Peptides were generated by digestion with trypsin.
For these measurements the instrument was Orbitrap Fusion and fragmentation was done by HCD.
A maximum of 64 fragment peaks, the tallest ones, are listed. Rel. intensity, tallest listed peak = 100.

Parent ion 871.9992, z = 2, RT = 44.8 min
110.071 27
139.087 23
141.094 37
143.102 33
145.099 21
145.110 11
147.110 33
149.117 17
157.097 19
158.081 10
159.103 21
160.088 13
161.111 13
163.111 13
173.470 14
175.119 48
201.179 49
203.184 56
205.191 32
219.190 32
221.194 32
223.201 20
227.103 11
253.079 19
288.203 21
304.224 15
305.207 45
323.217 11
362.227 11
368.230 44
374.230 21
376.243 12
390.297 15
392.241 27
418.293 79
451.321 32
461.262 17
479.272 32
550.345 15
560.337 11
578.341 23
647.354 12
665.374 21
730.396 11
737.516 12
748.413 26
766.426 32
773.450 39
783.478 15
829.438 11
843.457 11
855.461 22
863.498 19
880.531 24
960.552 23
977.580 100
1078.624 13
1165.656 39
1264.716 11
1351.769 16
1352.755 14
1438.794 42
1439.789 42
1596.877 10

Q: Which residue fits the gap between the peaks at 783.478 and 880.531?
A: Measured gap 97.053 versus residue mass 97.053: a match to proline (P).

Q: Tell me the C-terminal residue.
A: R (arginine).

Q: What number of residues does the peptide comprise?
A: The peptide is 14 residues long.

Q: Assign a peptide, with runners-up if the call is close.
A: (itraq8)-SSVSTPPPPISLTR
Confidence in the match: almost certain, 99%
Other contenders: nothing close

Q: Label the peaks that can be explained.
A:
175.119	y1
392.241	b1
461.262	b2-H2O
479.272	b2
550.345	a3
560.337	b3-H2O
578.341	b3
647.354	b4-H2O
665.374	b4
748.413	b5-H2O
766.426	b5
783.478	y7
863.498	precursor-NH3++
880.531	y8
960.552	y9-NH3
977.580	y9
1078.624	y10
1165.656	y11
1264.716	y12
1351.769	y13

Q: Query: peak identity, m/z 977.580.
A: m/z 977.580 = y9; the last 9 residues (PPPPISLTR), charge 1+.